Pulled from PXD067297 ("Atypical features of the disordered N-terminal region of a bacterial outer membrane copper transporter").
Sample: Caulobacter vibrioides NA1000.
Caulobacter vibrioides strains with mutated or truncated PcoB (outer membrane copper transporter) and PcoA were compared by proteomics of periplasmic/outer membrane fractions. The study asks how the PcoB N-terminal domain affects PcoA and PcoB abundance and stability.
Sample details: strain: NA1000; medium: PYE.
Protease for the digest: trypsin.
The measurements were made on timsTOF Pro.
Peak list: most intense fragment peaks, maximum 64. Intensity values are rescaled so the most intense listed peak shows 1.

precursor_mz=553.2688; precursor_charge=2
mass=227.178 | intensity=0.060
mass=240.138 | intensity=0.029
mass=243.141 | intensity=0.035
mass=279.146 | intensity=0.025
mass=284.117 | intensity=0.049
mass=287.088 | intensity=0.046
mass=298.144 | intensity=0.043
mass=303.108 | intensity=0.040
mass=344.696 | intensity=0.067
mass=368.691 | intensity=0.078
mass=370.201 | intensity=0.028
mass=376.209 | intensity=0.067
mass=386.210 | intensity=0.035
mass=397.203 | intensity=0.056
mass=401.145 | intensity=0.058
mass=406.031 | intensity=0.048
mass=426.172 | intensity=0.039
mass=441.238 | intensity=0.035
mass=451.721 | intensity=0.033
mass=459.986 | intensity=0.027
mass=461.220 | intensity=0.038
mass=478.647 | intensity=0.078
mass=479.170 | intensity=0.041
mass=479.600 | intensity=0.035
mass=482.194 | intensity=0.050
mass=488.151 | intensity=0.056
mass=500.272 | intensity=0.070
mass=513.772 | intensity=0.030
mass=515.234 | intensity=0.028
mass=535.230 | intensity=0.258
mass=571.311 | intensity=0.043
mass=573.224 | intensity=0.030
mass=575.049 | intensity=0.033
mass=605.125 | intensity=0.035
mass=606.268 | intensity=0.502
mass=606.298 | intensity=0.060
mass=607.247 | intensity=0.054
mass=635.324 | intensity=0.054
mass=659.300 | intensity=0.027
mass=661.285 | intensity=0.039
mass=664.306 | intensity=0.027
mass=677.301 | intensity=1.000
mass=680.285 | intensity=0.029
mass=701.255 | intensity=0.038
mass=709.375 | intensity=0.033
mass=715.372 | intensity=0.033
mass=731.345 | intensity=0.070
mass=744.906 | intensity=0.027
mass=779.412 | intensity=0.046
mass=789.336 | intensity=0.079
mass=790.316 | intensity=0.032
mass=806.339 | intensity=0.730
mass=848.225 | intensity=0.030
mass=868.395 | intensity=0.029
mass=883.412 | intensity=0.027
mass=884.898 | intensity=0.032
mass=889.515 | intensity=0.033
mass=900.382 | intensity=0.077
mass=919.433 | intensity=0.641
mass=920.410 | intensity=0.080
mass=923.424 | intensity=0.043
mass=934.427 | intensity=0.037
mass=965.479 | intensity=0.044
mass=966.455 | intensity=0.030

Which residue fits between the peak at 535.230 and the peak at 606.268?
For a gap of 71.038, the match is alanine (A), with residue mass 71.037.

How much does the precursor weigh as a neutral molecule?
Using (m/z − 1.00728) × 2, the mass is 1104.523 Da.

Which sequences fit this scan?
* SVLEAAC[Carbamidomethyl]AER | 0.99

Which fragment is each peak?
535.230 [y4] | 606.268 [y5 +A] | 677.301 [y6 +A] | 806.339 [y7 +E] | 919.433 [y8 +L] | 500.272 [b5] | 571.311 [b6 +A] | 731.345 [b7 +C[Carbamidomethyl]] | 659.300 [y6-H2O]

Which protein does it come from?
GT1/WbuB-like N-acetyl-L-fucosamine transferase (CCNA_03998, A0A0H3IZA3), residues 286 to 295.

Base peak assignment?
The ion y6 accounts for m/z 677.301: the last 6 residues (AACAER), charge 1+.

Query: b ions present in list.
b5, b6 and b7.

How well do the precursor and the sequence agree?
The deviation from the calculated m/z of 553.2690 is -0.3 ppm.